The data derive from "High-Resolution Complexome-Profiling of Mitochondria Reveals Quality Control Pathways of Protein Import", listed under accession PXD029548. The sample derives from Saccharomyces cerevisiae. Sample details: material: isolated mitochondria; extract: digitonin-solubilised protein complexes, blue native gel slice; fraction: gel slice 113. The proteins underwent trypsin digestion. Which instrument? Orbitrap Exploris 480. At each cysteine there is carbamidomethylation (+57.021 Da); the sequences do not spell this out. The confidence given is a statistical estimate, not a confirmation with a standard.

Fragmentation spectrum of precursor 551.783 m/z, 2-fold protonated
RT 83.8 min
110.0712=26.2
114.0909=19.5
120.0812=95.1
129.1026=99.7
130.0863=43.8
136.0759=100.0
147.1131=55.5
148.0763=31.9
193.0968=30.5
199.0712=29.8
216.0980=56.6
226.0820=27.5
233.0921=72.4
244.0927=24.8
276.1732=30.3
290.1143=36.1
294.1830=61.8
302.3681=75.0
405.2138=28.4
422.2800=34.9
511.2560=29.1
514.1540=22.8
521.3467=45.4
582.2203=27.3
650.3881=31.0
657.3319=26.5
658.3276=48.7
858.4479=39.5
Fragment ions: 147.11 = y1, 422.28 = y3, 521.35 = y4, 650.39 = y5, 233.09 = b2, 290.11 = b3, 582.22 = b5, 129.10 = y1-H2O, 130.09 = y1-NH3, 148.08 = a1, 276.17 = internal FK, 120.08 = imm. F, 136.08 = imm. Y
Best candidate: [Formyl]-FGGYEVFKK (80%); or [Formyl]-FGGYEVKFK (5%)
Precursor neutral mass: 1101.551 Da